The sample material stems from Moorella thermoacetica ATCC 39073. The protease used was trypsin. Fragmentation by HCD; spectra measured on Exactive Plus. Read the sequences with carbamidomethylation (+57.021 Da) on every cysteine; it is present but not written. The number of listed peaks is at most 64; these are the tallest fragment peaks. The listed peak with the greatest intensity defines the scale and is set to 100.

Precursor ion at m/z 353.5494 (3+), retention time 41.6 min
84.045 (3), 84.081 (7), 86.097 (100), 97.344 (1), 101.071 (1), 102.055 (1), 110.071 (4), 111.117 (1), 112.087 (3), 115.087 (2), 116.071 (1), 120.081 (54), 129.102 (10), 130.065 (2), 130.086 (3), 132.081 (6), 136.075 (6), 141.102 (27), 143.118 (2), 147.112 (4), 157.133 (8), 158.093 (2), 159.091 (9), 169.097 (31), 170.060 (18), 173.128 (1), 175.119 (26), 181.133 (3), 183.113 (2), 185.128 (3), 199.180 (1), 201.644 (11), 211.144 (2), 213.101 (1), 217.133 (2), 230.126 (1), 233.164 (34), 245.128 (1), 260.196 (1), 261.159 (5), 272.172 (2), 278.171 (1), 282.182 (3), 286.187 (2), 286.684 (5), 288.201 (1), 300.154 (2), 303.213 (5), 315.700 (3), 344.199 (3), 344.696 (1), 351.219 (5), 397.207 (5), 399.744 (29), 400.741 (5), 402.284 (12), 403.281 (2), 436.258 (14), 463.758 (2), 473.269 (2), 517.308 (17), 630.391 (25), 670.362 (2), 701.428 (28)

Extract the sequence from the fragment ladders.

The precursor at m/z 353.5494 with charge 3+ has a neutral mass of 1057.626 Da.

The y ions, taken from the C-terminus, build up from water plus a proton (19.018):
y1 175.119: +156.101 = R
y2 303.213: +128.094 = K
y3 402.284: +99.071 = V
y4 517.308: +115.024 = D
y5 630.391: +113.083 = L/I
y6 701.428: +71.037 = A
Between the last y ion and the whole peptide (MH+): 357.21 = unidentified residues

From these steps alone: [357.21 Da]ALDVKR. Leu and Ile weigh the same, so both are written L.

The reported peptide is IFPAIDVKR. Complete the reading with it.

Gap 357.21 -> IFP (357.205)
Calculated mass 1057.628 Da; observed 1057.626 Da.

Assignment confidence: 0.99
Peak identities:
84.08: imm(K-NH3)
86.10: imm(L/I)
112.09: imm(R-NH3)
120.08: imm(F)
141.10: internal PA-CO
157.13: internal AI-CO
158.09: y1-NH3+
169.10: internal PA
175.12: y1+
185.13: internal AI
201.64: y3++
217.13: internal FP-CO
233.16: a2+
245.13: internal FP
261.16: b2+
282.18: internal PAI
286.19: y2-NH3+
300.15: internal AID
303.21: y2+
315.70: y5++
351.22: y6++
397.21: internal PAID
399.74: y7++
402.28: y3+
517.31: y4+
630.39: y5+
701.43: y6+